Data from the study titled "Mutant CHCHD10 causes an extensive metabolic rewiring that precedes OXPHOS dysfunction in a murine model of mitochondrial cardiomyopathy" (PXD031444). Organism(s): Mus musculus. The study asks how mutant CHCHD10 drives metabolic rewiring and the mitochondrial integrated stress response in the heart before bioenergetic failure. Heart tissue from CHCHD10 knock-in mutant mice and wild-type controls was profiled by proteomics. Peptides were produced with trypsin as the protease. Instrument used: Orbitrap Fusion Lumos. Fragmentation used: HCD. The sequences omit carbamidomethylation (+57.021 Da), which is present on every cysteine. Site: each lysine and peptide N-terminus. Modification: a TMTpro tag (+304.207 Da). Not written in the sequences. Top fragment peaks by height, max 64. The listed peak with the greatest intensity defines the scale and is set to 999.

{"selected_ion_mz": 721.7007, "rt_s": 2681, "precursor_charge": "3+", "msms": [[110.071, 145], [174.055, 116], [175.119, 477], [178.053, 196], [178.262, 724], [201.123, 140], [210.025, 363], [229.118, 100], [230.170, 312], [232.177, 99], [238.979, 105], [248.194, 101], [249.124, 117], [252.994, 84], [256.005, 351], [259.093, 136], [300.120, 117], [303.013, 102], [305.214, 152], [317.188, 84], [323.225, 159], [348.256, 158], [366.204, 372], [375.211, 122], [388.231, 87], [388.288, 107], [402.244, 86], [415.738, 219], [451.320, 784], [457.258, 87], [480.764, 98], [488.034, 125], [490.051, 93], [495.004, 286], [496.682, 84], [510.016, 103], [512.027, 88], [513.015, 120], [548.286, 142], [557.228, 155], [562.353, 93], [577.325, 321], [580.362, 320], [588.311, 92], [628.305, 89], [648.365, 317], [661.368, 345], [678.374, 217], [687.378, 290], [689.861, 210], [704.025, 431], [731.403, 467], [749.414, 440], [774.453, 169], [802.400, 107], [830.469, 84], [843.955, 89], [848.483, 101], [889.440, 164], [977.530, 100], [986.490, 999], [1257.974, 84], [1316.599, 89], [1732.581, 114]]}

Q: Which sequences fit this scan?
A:
1. SGGAATVEEAPSDVEAAAAR, near certain

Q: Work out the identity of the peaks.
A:
175.12 y(1) +R
317.19 y(3) +AA
388.23 y(4) +A
588.31 y(6) +EA
687.38 y(7) +V
802.40 y(8) +D
889.44 y(9) +S
986.49 y(10) +P
577.33 b(4)
648.37 b(5) +A
749.41 b(6) +T
848.48 b(7) +V
977.53 b(8) +E
731.40 b(6)-H2O
830.47 b(7)-H2O
300.12 internal PSD
305.21 whole tag

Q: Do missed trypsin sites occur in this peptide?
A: Zero.

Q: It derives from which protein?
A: PDZ domain-containing protein GIPC3 (Gipc3, Q8R5M0), residues 211 to 230.